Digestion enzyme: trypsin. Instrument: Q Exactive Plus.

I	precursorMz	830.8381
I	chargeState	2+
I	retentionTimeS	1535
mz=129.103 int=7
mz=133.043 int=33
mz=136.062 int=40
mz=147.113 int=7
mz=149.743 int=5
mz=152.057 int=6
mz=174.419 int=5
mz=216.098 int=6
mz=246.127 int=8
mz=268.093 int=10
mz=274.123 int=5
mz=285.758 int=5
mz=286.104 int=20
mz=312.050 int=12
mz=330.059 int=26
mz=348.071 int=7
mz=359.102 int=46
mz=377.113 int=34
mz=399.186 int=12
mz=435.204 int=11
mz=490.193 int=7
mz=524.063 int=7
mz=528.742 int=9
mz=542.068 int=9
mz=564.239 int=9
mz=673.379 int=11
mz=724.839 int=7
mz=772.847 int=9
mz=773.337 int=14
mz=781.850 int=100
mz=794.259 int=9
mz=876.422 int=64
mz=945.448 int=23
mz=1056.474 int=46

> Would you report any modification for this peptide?
Yes, the peptide is modified: carbamidomethylation on C3, phosphorylation on S6 and carbamidomethylation on C11.

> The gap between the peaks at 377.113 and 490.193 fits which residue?
The peaks are 113.080 apart, matching leucine or isoleucine (L/I) with residue mass 113.084.

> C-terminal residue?
Lysine (K).

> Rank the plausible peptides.
DTC(+57.02)IQS(+79.97)PSKEC(+57.02)QK (very high)

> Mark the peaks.
- 129.103: y1-H2O
- 133.043: imm. C(cam)
- 147.113: y1
- 246.127: internal C(+57.02)I-CO
- 274.123: internal C(+57.02)I
- 359.102: b3-H2O
- 377.113: b3
- 435.204: y3
- 490.193: b4
- 564.239: y4
- 773.337: y12^2
- 781.850: precursor-H3PO4^2
- 876.422: y7
- 945.448: y8-H3PO4

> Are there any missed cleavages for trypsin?
The peptide has 1, after K9.

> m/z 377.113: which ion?
What appears at m/z 377.113 is b3, namely the first 3 residues (DTC), charge 1+.